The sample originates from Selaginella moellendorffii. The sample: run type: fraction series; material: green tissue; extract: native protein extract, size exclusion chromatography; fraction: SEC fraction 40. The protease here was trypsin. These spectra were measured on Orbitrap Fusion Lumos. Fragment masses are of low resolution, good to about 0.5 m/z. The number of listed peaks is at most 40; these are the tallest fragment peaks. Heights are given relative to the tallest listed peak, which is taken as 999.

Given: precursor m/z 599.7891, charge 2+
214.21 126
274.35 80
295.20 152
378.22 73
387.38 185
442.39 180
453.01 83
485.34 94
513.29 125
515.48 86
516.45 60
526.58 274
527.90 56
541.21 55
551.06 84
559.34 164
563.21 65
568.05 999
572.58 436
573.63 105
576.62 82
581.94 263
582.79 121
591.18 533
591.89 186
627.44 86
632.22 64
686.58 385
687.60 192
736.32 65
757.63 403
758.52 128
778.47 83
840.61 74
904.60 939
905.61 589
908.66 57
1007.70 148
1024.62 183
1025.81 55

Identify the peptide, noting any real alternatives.
FM[Oxidation]M[Oxidation]ANGQLVR
Chance of being right: 99%

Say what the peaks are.
274.35 y2+ | 387.38 y3+ | 515.48 y4+ | 572.58 y5+ | 686.58 y6+ | 757.63 y7+ | 904.60 y8+ | 453.01 y8++ | 526.58 y9++ | 295.20 b2+ | 442.39 b3+ | 513.29 b4+ | 627.44 b5+ | 1024.62 b9+ | 908.66 b8-NH3+ | 485.34 a4+ | 591.18 parent-H2O++ | 573.63 y5+ isotope | 687.60 y6+ isotope | 758.52 y7+ isotope | 905.61 y8+ isotope | 1025.81 b9+ isotope

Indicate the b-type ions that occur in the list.
b2, b3, b4, b5 and b9.

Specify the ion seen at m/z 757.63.
The peak at m/z 757.63 belongs to y7+, i.e. the last 7 residues (ANGQLVR), charge 1+.